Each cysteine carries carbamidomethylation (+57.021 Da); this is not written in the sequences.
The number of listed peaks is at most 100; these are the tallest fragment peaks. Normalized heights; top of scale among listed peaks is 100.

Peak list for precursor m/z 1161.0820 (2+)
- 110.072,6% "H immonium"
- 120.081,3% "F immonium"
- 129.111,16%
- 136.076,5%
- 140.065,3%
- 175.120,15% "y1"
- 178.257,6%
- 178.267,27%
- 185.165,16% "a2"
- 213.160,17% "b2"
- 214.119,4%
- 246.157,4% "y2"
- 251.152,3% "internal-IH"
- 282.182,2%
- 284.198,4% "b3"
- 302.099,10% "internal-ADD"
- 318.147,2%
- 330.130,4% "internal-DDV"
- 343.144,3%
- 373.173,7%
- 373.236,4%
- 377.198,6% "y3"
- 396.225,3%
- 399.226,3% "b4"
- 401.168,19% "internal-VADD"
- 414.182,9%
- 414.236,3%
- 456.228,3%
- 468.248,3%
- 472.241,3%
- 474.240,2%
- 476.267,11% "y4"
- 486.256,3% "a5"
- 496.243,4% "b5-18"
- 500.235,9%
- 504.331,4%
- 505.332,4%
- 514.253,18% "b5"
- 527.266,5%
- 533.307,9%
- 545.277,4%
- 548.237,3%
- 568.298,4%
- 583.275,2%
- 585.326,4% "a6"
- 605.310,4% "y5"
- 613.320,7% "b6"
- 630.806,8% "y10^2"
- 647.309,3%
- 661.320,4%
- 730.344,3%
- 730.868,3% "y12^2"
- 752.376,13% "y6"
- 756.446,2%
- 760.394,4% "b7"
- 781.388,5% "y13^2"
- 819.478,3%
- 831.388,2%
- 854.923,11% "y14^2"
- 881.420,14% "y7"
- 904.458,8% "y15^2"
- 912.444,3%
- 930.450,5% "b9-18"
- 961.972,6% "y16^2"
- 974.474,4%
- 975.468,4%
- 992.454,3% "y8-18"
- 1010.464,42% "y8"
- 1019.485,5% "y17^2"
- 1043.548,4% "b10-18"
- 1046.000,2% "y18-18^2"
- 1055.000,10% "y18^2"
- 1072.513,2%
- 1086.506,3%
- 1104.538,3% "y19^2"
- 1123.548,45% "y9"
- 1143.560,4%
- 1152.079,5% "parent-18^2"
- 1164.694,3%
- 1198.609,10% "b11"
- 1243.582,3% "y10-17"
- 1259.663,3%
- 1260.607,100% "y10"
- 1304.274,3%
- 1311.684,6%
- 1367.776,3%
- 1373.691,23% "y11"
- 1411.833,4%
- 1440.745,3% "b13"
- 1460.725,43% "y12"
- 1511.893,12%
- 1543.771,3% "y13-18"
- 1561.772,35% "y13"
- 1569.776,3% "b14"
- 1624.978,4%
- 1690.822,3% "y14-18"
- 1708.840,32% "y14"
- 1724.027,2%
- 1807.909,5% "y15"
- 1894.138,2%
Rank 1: IVADDVFTSIHIEEFEVMAR (very strong)
Mass error: +3.7 ppm | Protein match: DNA-directed RNA polymerase subunit beta (rpoB, Q2K9M4) | Position in protein: 831-850 | Protein's organism: Rhizobium etli

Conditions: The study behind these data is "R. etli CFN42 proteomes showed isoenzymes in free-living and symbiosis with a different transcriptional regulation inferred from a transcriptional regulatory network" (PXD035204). Sample: Rhizobium etli CFN 42. Conditions of this sample: strain: CFN42; material: free-living cells; setting: free-living culture; time: 6 h growth; medium: minimal medium with ammonium chloride and succinate. Digested with trypsin. Fragmentation by HCD; spectra measured on LTQ.